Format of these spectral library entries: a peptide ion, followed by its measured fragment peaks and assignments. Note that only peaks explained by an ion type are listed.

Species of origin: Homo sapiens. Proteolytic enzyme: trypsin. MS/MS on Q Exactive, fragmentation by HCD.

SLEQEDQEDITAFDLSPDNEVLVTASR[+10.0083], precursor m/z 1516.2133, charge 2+
101.071   7.7 "imm. Q"
120.081   9.1 "imm. F"
173.128   19.9 "a(2)"
185.127   16.1 "y(1)"
201.123   18.8 "b(2)"
240.097   22.6 "internal-EQ-H2O"
258.108   28.5 "internal-EQ"
272.158   20.0 "y(2)"
330.166   12.6 "b(3)"
343.195   32.0 "y(3)"
355.124   14.2 "internal-QED-H2O"
373.133   24.1 "internal-QED"
444.243   100.0 "y(4)"
458.223   9.6 "b(4)"
502.178   8.0 "internal-EQED"
543.312   49.2 "y(5)"
569.252   10.3 "b(5)-H2O"
587.270   14.3 "b(5)"
656.395   52.4 "y(6)"
702.291   12.2 "b(6)"
755.466   19.5 "y(7)"
813.322   9.1 "b(7)-NH3"
884.501   8.4 "y(8)"
942.367   7.7 "b(8)-NH3"
959.386   11.4 "b(8)"
998.545   31.9 "y(9)"
1074.417   13.1 "b(9)"
1210.626   93.5 "y(11)"
1297.659   56.6 "y(12)"
1410.737   23.4 "y(13)"
1525.761   29.0 "y(14)"
1672.841   22.7 "y(15)"
1743.863   16.0 "y(16)"
1844.927   15.5 "y(17)"
Posterior probability: 99%

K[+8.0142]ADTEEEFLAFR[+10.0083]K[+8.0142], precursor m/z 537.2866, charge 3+
102.055   33.4 "imm. E"
120.081   100.0 "imm. F"
137.116   35.1 "y(1)-H2O"
155.127   18.2 "y(1)"
185.127   11.6 "internal-LA"
332.194   8.0 "internal-FLA"
468.303   18.0 "y(3)"
535.255   6.9 "b(5)-H2O"
539.339   61.1 "y(4)"
553.266   8.6 "b(5)"
652.422   37.8 "y(5)"
682.308   11.7 "b(6)"
793.334   7.5 "b(7)-H2O"
799.490   15.5 "y(6)"
811.351   21.6 "b(7)"
958.418   9.3 "b(8)"
Posterior probability: 99%